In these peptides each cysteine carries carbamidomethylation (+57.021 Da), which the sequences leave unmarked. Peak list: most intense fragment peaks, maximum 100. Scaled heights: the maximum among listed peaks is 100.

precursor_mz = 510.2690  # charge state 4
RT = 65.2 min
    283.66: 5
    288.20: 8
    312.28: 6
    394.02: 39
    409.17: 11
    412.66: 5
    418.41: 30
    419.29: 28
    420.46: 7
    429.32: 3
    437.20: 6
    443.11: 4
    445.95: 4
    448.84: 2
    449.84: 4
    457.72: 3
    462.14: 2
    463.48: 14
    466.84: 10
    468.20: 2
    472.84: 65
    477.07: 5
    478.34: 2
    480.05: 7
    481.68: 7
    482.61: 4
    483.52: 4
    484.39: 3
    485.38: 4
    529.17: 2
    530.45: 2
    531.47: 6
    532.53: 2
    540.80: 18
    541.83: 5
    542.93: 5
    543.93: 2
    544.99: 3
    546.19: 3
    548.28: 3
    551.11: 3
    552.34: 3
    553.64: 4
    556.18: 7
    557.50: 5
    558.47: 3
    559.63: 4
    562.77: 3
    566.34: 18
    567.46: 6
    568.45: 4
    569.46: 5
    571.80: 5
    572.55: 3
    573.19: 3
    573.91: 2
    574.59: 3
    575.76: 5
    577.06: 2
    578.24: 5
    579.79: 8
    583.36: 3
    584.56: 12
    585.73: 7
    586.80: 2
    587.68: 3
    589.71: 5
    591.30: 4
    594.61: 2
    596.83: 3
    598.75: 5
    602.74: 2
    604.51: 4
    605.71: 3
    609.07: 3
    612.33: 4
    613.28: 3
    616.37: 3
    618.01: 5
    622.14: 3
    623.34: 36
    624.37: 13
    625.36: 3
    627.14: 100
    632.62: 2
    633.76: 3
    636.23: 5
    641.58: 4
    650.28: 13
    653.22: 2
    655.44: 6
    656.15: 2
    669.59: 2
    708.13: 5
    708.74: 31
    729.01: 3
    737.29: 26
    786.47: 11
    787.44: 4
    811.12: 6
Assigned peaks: y2 +IR 288.20; y3 +M 419.29; y4 +F 566.34; y5 +G 623.34; y6 +Y 786.47; y6^2 394.02; b11^3 418.41; b12^2 +Y 708.74; b12^3 472.84; b13^2 +G 737.29; b15^3 +FM 584.56; b14^3 or y14-H2O^3 540.80; b11^2 or y11^2 627.14; y3 M+1 420.46; y4 M+1 567.46; y5 M+1 624.37; y6 M+1 787.44
Call: DERKKQGLEPAYGFMIR
Probability correct: 0.99
Competing matches: none close
PTMs: none | Calculated monoisotopic mass: 2037.0466 Da | Precursor error: +0.2 ppm | Matched intensity: 56% | Backbone bonds with an ion: 5 of 16 | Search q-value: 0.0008 | Protein: Sulfite reductase [NADPH] subunit beta (sir1, Q1K9C2) | Protein positions: 945-961 | Protein's organism: Schizosaccharomyces pombe | Observed mass: 2037.047 Da | Order not shown by the fragments: D1-A11, I16-R17

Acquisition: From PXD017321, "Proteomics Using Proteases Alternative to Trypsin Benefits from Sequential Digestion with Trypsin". The biological source of the sample is Schizosaccharomyces pombe OY26. Precursors were fragmented using CID; instrument: LTQ Orbitrap Elite. Fragment masses are of low resolution, good to about 0.5 m/z.